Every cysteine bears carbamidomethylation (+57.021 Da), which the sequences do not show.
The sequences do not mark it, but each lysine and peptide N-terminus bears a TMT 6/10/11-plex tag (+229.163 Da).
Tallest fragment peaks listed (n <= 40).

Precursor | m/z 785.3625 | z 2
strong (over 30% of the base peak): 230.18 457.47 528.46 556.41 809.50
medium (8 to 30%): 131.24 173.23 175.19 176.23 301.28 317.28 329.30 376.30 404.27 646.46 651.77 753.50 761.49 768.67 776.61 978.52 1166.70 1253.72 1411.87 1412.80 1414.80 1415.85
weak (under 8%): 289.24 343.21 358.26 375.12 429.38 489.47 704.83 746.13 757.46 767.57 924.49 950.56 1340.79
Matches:
1. SSLEDGCLSCGR (near certain, 99%)
Chemical formula: C58[13C]4H105N18[15N]O24S2 | Theoretical neutral mass: 1568.7126 Da | Mass error: -1.4 ppm | Bond coverage: 6 of 11 | From protein: DNA (cytosine-5)-methyltransferase 3B (DNMT3B, Q9UBC3) | Position in protein: 429-440 | Observed mass: 1568.710 Da | Order not shown by the fragments: L3-E4, G6-C7, L8-G11
Explained peaks:
175.19 → y1
809.50 → y7
924.49 → y8
1166.70 → y10
1253.72 → y11
317.28 → b1
404.27 → b2
646.46 → b4
761.49 → b5
978.52 → b7
375.12 → y3-NH3
289.24 → a1
376.30 → a2
489.47 → a3
950.56 → a7
776.61 → precursor-H2O^2

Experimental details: The sample is from Homo sapiens. Digestion was done with trypsin. These are HCD spectra acquired on Orbitrap Fusion. Expect fragment mass errors of up to 0.5 m/z.